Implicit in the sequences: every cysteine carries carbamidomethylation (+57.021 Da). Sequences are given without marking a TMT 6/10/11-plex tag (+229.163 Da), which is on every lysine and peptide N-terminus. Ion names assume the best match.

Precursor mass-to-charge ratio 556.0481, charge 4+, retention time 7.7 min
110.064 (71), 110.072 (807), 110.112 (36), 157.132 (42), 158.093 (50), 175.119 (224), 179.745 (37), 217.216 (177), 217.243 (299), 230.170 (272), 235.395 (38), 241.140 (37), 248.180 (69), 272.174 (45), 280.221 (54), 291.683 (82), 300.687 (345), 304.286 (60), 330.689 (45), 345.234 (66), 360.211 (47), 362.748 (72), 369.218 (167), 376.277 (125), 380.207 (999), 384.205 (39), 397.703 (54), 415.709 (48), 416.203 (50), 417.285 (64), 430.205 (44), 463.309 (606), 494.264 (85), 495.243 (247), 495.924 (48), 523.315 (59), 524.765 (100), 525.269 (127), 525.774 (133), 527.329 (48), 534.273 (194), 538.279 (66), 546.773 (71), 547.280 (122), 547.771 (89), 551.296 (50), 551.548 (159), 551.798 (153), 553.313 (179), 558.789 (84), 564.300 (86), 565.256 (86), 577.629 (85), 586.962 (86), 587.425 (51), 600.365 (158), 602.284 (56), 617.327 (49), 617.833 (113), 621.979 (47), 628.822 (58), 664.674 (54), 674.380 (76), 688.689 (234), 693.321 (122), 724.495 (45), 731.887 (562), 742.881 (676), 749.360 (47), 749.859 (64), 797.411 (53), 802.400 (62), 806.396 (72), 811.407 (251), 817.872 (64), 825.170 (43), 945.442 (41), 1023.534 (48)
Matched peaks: 376.277 (y1); 463.309 (y2); 600.365 (y3); 300.687 (y3^2+); 369.218 (y4^2+); 494.264 (y6^2+); 558.789 (y7^2+); 749.360 (y10^2+); 817.872 (y11^2+); 587.425 (b1); 724.495 (b2); 362.748 (b2^2+); 553.313 (b5^2+); 617.833 (b6^2+); 674.380 (b7^2+); 742.881 (b8^2+); 811.407 (b9^2+); 586.962 (b10^3+); 291.683 (y3-H2O^2+); 360.211 (y4-H2O^2+); 802.400 (b9-H2O^2+); 551.548 (parent-H2O^4+); 551.798 (parent-NH3^4+); 110.072 (immonium H); 230.170 (cleaved tag); 749.859 (y10^2+ M+1)
Likeliest peptide: KHHEDEIDHHSK, carrying a sodium ion in place of a proton (+21.982 Da) at an undetermined site
Posterior probability: 90%

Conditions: The sample derives from Rattus norvegicus. Recorded for this sample: material: adenohypophysis; multiplexed conditions: negative control and GnRH (gonadorelin) treated. Protease for the digest: trypsin. Which instrument and fragmentation? Q Exactive HF and HCD.